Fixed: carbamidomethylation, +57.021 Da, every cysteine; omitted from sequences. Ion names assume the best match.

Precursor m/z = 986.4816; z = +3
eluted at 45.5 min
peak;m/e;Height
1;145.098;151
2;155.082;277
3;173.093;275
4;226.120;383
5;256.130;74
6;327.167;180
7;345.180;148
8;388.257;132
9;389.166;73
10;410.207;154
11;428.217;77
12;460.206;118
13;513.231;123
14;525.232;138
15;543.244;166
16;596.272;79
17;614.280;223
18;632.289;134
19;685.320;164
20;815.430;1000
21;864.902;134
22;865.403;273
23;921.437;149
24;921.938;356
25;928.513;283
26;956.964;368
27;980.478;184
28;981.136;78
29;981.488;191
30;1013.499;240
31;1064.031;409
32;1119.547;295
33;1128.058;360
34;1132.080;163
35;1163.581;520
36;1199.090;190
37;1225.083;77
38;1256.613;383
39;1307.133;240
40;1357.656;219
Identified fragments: y3 +QLK at 388.257, y7 at 815.430, y8 +I at 928.513, y15 2+ at 864.902, y16 2+ +L at 921.437, y17 2+ +A at 956.964, y18 2+ +L at 1013.499, y19 2+ +T at 1064.031, y20 2+ +Q at 1128.058, y21 2+ +A at 1163.581, y22 2+ +A at 1199.090, y23 2+ +D at 1256.613, y24 2+ +T at 1307.133, y25 2+ +T at 1357.656, b2 +AT at 173.093, b4 +AT at 345.180, b7 +TDA at 632.289, y20-NH3 2+ at 1119.547, b2-H2O at 155.082, b3-H2O at 226.120, b4-H2O at 327.167, b5-H2O at 428.217, b6-H2O at 543.244, b7-H2O at 614.280, b8-H2O at 685.320, a2 at 145.098, p-H2O 3+ at 980.478, int. ATTD at 389.166, y15 2+ 13C at 865.403
Match: ATATTDAAQTLALAQDHSM(ox)DIPSQDQLK
P(correct): 0.99
Precursor mass error: +4.9 ppm | Explained intensity: 83% | Protein match: Protein Mdm4 (MDM4, O15151) | Position in protein: 110-137 | Organism: Homo sapiens | Measured neutral mass: 2956.423 Da | Order not shown by the fragments: A1-T2, A14-D20, P22-D25, Q26-K28

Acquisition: Origin (species): Homo sapiens. For these spectra the fragmentation method was HCD.